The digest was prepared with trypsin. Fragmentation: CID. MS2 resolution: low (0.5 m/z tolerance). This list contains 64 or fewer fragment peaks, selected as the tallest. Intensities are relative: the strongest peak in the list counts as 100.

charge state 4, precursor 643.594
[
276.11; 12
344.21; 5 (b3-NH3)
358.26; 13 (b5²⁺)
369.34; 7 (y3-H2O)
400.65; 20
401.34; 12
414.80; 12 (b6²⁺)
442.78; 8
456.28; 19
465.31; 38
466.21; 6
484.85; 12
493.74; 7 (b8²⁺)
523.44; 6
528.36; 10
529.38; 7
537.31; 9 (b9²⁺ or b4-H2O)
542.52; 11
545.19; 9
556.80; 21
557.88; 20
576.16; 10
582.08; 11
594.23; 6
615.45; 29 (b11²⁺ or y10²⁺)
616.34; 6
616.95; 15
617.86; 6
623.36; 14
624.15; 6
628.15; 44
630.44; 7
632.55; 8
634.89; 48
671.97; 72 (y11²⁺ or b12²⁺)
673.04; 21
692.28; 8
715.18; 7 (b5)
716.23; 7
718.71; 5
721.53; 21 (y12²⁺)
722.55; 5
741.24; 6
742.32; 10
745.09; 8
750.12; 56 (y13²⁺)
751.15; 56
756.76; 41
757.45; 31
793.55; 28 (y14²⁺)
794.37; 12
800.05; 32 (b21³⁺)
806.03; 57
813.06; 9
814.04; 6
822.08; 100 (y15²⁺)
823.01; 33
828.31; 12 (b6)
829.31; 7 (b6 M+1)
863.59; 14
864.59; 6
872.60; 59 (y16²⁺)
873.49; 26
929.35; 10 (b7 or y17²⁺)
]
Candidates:
1. VFNH[+57.0215]C[+57.0215]LTGSGVIDWLVSNKLVR | low
2. [+57.0215]-VFNHC[+57.0215]LTGSGVIDWLVSNKLVR | very low
Positional isomers that this scan does not fully resolve.
Observed mass: 2570.347 Da